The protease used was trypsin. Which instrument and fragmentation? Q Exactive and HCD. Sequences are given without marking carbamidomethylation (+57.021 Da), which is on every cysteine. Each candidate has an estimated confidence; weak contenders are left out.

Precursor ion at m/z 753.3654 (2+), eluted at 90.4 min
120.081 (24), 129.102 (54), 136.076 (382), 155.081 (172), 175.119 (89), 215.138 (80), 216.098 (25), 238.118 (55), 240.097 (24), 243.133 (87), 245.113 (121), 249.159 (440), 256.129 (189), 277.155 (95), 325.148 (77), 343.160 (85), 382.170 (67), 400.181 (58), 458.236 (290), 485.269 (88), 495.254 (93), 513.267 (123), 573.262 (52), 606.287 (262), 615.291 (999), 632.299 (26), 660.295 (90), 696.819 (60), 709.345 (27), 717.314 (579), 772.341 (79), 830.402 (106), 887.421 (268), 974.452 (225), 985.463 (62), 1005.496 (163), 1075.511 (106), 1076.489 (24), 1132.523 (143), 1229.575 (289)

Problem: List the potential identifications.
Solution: LYPGTSGIGSDGRPE
Certainty: 99%

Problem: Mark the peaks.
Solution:
| m/z | ion |
|---|---|
| 615.29 | y13++ |
| 717.31 | y7+ |
| 249.16 | a2+ |
| 136.08 | imm(Y) |
| 458.24 | y4+ |
| 1229.58 | y13+ |
| 887.42 | y9+ |
| 606.29 | y13-H2O++ |
| 974.45 | y10+ |
| 256.13 | int PGT |
| 155.08 | int PG |
| 1132.52 | y12+ |
| 513.27 | int PGTSGI |
| 245.11 | y2+ |
| 830.40 | y8+ |
| 277.16 | b2+ |
| 660.30 | y6+ |
| 343.16 | int PGTS |
| 696.82 | y14++ |
| 400.18 | int PGTSG |
| 238.12 | int PGT-H2O |
| 573.26 | y5+ |

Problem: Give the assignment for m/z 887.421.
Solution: For m/z 887.421, the assignment is y9+: the last 9 residues (GIGSDGRPE), charge 1+.

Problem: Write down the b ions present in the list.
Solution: b2.

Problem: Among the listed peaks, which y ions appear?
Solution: y2, y4, y5, y6, y7, y8, y9, y10, y12, y13 and y14.